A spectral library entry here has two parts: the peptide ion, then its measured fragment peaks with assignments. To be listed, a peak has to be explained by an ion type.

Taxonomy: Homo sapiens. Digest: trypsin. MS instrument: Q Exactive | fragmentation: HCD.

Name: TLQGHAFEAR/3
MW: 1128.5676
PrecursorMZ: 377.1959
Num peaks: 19
84.045 30 Imm-E-H2O
86.097 100 Imm-L/I
101.071 29 Imm-Q
110.071 87 Imm-H
112.087 9 Imm-R-NH3
120.081 15 Imm-F
175.119 28 y1
187.144 93 a2
195.089 13 internal-GH
215.139 11 b2
246.155 31 y2
365.684 17 y6++
394.197 8 y7++
449.217 23 y8-H2O++
449.713 30 y8-NH3++
522.266 25 y4
593.303 36 y5
730.358 13 y6
787.384 10 y7
How sure: 0.99

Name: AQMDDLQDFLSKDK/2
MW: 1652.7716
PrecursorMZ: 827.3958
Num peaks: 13
120.081 100 Imm-F
129.102 82 y1-H2O
130.086 21 y1-NH3
147.113 29 y1
183.076 22 b2-NH3
200.103 48 b2
477.268 17 y4
737.419 14 y6
852.446 13 y7
980.497 16 y8
1208.623 13 y10
1323.644 19 y11
1454.681 33 y12
How sure: 0.99